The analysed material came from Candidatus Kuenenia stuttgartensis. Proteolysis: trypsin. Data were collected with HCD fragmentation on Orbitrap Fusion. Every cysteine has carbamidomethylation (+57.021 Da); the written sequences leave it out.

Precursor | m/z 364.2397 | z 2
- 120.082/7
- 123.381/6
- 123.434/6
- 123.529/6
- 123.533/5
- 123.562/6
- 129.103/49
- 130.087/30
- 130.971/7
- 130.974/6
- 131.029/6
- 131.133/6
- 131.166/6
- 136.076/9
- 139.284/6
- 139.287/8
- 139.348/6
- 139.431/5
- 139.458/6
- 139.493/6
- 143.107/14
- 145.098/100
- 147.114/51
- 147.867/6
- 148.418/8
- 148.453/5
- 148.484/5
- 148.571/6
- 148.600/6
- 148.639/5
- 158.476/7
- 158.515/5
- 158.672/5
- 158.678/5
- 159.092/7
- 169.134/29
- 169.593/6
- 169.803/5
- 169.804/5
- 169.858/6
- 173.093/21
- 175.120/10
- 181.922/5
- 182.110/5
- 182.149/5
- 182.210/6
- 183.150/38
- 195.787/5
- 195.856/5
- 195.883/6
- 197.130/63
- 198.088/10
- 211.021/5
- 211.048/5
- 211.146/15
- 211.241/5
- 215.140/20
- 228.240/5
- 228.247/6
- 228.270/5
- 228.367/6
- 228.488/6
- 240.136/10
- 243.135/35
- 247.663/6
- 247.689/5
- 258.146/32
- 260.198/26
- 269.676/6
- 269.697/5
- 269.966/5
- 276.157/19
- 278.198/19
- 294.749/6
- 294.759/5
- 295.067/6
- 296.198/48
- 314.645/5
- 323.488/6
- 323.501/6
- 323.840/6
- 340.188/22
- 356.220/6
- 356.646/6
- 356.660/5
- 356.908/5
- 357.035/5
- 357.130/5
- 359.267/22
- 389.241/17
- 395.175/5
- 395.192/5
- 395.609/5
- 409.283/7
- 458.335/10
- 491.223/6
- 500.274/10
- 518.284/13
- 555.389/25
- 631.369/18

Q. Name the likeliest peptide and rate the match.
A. TAPVVLK
Probability correct: 0.98

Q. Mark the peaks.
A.
| m/z | ion |
|---|---|
| 147.114 | y1 |
| 260.198 | y2 |
| 359.267 | y3 |
| 458.335 | y4 |
| 555.389 | y5 |
| 278.198 | y5^2 |
| 173.093 | b2 |
| 129.103 | y1-18 |
| 130.087 | y1-17 |
| 145.098 | a2 |
| 296.198 | int PVV |
| 409.283 | int PVVL |

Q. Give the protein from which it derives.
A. Molybdopterin molybdenumtransferase (moeA, Q1PZY9, Kuenenia stuttgartiensis), residues 63 to 69.